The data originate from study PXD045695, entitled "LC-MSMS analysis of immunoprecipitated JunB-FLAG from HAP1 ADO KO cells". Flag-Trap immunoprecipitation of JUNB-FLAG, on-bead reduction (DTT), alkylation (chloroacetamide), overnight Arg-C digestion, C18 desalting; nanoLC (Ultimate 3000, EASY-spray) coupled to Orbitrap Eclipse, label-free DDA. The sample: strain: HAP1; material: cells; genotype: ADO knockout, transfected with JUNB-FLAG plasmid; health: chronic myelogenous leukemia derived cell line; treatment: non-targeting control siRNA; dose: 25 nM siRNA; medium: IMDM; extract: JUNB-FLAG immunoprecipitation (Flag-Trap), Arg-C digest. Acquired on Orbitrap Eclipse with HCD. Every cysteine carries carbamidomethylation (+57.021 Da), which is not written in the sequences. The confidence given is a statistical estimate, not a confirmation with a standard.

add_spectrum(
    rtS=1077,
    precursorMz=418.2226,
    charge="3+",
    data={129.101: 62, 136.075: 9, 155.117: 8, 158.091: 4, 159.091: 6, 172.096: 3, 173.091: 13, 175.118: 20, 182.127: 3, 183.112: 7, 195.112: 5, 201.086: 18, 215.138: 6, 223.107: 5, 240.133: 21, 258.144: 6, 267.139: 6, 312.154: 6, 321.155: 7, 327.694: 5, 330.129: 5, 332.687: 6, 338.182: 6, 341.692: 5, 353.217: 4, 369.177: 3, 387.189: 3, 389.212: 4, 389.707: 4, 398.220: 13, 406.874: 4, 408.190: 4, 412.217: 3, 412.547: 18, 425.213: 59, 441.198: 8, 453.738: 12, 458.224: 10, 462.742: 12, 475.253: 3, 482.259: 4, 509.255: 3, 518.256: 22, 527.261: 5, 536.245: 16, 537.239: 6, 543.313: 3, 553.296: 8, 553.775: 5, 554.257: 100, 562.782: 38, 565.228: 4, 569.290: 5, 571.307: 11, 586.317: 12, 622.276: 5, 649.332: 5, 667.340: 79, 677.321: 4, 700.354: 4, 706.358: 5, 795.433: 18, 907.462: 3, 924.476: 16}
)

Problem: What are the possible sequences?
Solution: KAEEKLESYR, 99%

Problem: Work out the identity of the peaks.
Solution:
| m/z | ion |
|---|---|
| 175.118 | y1 +R |
| 338.182 | y2 +Y |
| 425.213 | y3 +S |
| 554.257 | y4 +E |
| 667.340 | y5 +L |
| 795.433 | y6 +K |
| 398.220 | y6^2 |
| 924.476 | y7 +E |
| 462.742 | y7^2 |
| 527.261 | y8^2 +E |
| 562.782 | y9^2 +A |
| 458.224 | b4 |
| 586.317 | b5 +K |
| 158.091 | y1-NH3 |
| 321.155 | y2-NH3 |
| 408.190 | y3-NH3 |
| 536.245 | y4-H2O |
| 649.332 | y5-H2O |
| 389.212 | y6-H2O^2 |
| 389.707 | y6-NH3^2 |
| 453.738 | y7-H2O^2 |
| 518.256 | y8-H2O^2 |
| 553.775 | y9-H2O^2 |
| 182.127 | b2-H2O |
| 183.112 | b2-NH3 |
| 312.154 | b3-NH3 |
| 441.198 | b4-NH3 |
| 569.290 | b5-NH3 |
| 341.692 | b6-NH3^2 |
| 412.217 | p-H2O^3 |
| 412.547 | p-NH3^3 |
| 173.091 | int(AE-CO) |
| 201.086 | int(AE) |
| 240.133 | int(EK-H2O) |
| 258.144 | int(EK) |
| 330.129 | int(AEE) |
| 369.177 | int(EEK-H2O) |
| 387.189 | int(EEK) |
| 136.075 | immonium Y |

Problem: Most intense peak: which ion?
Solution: The m/z 554.257 peak is y4, meaning the last 4 residues (ESYR), charge 1+.

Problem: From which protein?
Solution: G patch domain-containing protein 11 (GPATCH11, Q8N954), residues 145 to 154.

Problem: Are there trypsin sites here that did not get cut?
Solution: n = 2; after K1 and K5.

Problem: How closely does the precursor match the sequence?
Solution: Theoretical m/z = 418.2226, thus error = 0.0 ppm.